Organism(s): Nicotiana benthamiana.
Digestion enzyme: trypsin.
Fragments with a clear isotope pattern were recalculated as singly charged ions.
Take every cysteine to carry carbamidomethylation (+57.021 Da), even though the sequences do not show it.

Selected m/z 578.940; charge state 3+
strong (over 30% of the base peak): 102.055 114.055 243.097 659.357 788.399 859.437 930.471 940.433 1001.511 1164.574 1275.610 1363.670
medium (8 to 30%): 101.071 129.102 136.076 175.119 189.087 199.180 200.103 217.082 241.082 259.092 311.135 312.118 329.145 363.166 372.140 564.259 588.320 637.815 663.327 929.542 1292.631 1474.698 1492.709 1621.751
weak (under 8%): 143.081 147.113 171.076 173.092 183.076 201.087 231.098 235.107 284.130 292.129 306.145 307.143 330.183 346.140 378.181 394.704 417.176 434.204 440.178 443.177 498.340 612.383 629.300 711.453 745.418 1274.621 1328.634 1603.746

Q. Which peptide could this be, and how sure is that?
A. (ac)-AEEAQYAAAEAGNNKR - 99%

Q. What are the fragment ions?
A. 101.071 (Imm-Q) | 102.055 (Imm-E) | 114.055 (b1) | 136.076 (Imm-Y) | 143.081 (int. AA) | 173.092 (int. EA-CO) | 175.119 (y1) | 183.076 (int. EA-H2O) | 200.103 (int. AQ) | 201.087 (int. EA) | 231.098 (int. EE-CO) | 235.107 (int. YA) | 241.082 (int. EE-H2O) | 243.097 (b2) | 259.092 (int. EE) | 292.129 (int. QY) | 306.145 (int. YAA) | 311.135 (int. EAQ-H2O) | 329.145 (int. EAQ) | 330.183 (y6++) | 363.166 (int. AQY) | 372.140 (b3) | 394.704 (y7++) | 434.204 (int. AQYA) | 443.177 (b4) | 588.320 (y5) | 637.815 (y12-H2O++) | 659.357 (y6) | 788.399 (y7) | 859.437 (y8) | 930.471 (y9) | 1001.511 (y10) | 1164.574 (y11) | 1274.621 (y12-H2O) | 1275.610 (y12-NH3) | 1292.631 (y12) | 1363.670 (y13) | 1474.698 (y14-H2O) | 1492.709 (y14) | 1603.746 (y15-H2O) | 1621.751 (y15)

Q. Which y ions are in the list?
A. y1, y5, y6, y7, y8, y9, y10, y11, y12, y13, y14 and y15.

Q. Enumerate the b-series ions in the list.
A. b1, b2, b3 and b4.